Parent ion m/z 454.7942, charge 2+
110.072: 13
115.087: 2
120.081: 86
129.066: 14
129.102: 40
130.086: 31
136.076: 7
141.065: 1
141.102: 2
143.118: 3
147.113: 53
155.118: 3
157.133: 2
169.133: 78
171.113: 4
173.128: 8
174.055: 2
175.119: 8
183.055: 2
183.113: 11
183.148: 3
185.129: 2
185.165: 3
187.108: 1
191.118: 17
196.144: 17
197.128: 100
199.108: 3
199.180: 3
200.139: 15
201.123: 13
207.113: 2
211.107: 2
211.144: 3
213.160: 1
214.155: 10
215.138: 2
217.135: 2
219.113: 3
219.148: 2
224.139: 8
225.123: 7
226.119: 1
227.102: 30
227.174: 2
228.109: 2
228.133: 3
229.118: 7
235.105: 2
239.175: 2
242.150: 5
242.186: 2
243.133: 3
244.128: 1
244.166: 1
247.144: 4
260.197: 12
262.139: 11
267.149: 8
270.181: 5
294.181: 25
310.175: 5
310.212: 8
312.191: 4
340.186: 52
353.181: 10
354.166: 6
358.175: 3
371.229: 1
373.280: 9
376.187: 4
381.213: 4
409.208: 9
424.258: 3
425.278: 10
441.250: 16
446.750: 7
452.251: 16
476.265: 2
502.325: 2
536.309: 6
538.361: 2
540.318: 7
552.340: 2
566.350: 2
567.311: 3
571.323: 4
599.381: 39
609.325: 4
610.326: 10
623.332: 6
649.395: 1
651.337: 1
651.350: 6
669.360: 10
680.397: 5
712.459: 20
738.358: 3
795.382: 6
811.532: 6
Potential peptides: {"PVIPEIIK": "99%"}
PTMs: none
Monoisotopic mass: 907.5743 Da
Error: -0.4 ppm
Bonds covered: 7 of 7
Order not shown by the fragments: none
Peak identities:
- y1, 147.113
- y2, 260.197
- y3, 373.280
- y4, 502.325
- y5, 599.381
- y6, 712.459
- y7, 811.532
- b2, 197.128
- b3, 310.212
- b5, 536.309
- b6, 649.395
- y1-H2O, 129.102
- y1-NH3, 130.086
- y2-H2O, 242.186
- a2, 169.133
- internal-IPE, 340.186

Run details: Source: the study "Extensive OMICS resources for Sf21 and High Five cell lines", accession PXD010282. The study covers Spodoptera frugiperda and Trichoplusia ni. Recorded for this sample: strain: Sf21; material: cells; extract: tryptic peptides, high pH reversed-phase prefractionated; method: MaxQuant Andromeda peak list, HCD FTMS. Protease used: trypsin. The software merged each recognised isotope cluster into one peak at charge 1.